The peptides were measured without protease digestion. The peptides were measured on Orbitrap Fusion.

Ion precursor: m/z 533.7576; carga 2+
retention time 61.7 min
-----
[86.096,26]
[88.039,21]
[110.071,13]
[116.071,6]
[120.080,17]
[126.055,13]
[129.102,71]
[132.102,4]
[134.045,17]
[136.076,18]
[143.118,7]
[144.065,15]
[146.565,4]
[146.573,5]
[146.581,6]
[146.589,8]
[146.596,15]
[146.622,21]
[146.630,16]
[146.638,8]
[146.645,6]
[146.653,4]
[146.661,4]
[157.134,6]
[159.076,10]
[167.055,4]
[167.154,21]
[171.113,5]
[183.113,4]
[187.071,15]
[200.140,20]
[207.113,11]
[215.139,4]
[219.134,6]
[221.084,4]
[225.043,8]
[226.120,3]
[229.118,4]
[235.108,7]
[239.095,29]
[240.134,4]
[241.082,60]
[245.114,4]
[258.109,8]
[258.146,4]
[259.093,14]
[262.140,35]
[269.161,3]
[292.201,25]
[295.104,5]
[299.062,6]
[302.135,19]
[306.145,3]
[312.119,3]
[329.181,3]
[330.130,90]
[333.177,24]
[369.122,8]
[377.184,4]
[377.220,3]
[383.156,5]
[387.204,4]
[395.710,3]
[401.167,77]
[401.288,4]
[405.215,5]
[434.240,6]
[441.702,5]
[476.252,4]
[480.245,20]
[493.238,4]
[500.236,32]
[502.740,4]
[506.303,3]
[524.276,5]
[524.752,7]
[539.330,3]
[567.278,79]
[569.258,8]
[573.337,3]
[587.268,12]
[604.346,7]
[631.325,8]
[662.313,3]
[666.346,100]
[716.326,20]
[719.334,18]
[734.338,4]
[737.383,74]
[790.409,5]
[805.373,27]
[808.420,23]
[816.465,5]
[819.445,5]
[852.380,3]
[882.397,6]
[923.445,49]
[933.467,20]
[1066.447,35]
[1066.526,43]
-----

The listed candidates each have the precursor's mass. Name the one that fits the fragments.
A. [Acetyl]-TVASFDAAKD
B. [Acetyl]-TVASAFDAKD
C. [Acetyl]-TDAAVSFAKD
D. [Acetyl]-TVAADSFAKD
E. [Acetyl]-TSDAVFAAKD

Result: C, [Acetyl]-TDAAVSFAKD. Matching the b and y ions to the spectrum gives 8 for A, 8 for B, 18 for C, 12 for D and 8 for E.

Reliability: 99%
Identified fragments:
ion	m/z
y1	134.045
y2	262.140
y3	333.177
y4	480.245
y5	567.278
y6	666.346
y7	737.383
y8	808.420
y9	923.445
b1	144.065
b2	259.093
b3	330.130
b4	401.167
b5	500.236
b6	587.268
b7	734.338
b8	805.373
b9	933.467
y2-NH3	245.114
y8-H2O	790.409
y8-H2O^2	395.710
b2-H2O	241.082
b3-H2O	312.119
b4-H2O	383.156
b6-H2O	569.258
b7-H2O	716.326
a1	116.071
a3	302.135
precursor-H2O^2	524.752
AV-CO internal	143.118
DA-CO internal	159.076
AV internal	171.113
DA internal	187.071
AK internal	200.140
SF-CO internal	207.113
SF internal	235.108
AVS-H2O internal	240.134
DAA internal	258.109
AVS internal	258.146
SFA internal	306.145
AAVS internal	329.181
AVSF internal	405.215
SFAK internal	434.240
imm D	88.039
imm F	120.080